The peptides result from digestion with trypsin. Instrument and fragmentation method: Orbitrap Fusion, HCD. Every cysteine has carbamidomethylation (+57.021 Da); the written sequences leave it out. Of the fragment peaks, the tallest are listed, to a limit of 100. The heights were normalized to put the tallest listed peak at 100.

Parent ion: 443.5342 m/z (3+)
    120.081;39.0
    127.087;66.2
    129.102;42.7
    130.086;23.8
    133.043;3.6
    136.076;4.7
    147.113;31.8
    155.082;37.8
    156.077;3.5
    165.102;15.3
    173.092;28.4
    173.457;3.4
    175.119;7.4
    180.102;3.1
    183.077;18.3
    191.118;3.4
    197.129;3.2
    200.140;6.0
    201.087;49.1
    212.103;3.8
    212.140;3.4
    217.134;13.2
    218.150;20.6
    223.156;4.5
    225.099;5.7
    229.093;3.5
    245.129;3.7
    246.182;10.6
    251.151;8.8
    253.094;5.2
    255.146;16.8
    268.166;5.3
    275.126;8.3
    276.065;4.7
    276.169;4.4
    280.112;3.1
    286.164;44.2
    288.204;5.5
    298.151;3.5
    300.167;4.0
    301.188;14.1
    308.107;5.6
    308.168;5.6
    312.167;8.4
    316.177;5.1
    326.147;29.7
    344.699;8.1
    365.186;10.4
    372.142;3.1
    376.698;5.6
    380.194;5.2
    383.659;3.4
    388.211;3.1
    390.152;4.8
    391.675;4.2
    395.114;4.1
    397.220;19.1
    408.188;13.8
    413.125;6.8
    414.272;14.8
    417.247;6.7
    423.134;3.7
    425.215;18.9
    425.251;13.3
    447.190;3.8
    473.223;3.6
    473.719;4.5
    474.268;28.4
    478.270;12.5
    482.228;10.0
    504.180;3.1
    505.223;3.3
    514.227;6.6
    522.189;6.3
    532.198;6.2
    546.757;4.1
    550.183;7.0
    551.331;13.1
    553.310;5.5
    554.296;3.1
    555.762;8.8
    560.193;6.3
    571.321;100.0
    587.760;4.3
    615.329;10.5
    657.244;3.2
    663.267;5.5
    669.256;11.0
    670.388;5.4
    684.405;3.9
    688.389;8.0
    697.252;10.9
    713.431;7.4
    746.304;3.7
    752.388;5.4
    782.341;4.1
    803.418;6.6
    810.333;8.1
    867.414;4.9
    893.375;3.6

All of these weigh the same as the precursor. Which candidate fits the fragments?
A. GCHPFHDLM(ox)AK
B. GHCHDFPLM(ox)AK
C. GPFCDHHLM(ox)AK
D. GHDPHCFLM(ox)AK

Final answer: C, GPFCDHHLM(ox)AK.

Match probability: 99%
Annotated peaks: 120.081 (imm(F)) | 127.087 (a2) | 129.102 (y1-18) | 130.086 (y1-17) | 133.043 (imm(C(cam))) | 147.113 (y1) | 155.082 (b2) | 200.140 (y2-18) | 218.150 (y2) | 276.169 (y5-64^2) | 301.188 (y3-64) | 308.168 (y5^2) | 344.699 (y6-64^2) | 365.186 (y3) | 376.698 (y6^2) | 388.211 (int HHL) | 390.152 (int DHH) | 413.125 (int CDH) | 414.272 (y4-64) | 423.134 (int FCD) | 478.270 (y4) | 482.228 (y8-64^2) | 505.223 (y8-18^2) | 514.227 (y8^2) | 550.183 (int CDHH) | 551.331 (y5-64) | 555.762 (y9-64^2) | 560.193 (int FCDH) | 587.760 (y9^2) | 615.329 (y5) | 657.244 (int PFCDH) | 688.389 (y6-64) | 752.388 (y6) | 803.418 (y7-64) | 867.414 (y7)
Likely co-fragmented peptide: EAIPGGNVK, charge 2, m/z 442.75; its peaks: 201.087 (b2) | 246.182 (y2) | 417.247 (y4) | 474.268 (y5) | 571.321 (y6) | 684.405 (y7)